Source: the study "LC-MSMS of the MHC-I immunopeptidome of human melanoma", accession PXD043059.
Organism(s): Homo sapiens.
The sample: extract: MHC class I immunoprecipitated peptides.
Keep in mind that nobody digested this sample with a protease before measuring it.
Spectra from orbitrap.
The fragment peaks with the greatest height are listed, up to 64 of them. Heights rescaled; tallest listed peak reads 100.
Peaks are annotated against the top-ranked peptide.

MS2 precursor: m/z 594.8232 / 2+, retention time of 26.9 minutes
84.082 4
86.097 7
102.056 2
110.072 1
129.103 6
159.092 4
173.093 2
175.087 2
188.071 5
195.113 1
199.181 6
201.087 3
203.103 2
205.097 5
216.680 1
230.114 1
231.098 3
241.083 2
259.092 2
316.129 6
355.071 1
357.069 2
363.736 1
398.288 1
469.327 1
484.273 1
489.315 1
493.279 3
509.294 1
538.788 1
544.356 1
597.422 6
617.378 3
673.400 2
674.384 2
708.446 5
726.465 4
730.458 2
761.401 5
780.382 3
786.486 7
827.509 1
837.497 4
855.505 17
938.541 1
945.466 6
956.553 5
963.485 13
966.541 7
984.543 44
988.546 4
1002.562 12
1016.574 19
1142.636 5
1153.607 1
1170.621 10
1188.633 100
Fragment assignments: imm(K-NH3) (84.082), imm(L/I) (86.097), imm(E) (102.056), imm(W) (159.092), y1 (205.097), y2-H2O (316.129), b6 2+ (363.736), b3 (398.288), b4 (469.327), b5 (597.422), b6-H2O (708.446), b6 (726.465), a7 (827.509), b7-H2O (837.497), b7 (855.505), a8 (956.553), b8-H2O (966.541), b8 (984.543), p (1188.633)
Plausible peptides:
- RLKAKEEEW, 99%
Modified residues: none; Theoretical neutral mass: 1187.6299 Da; Precursor mass error: +1.7 ppm; Protein match: Paired amphipathic helix protein Sin3b (SIN3B, O75182); Measured neutral mass: 1187.632 Da; Order not shown by the fragments: R1-K3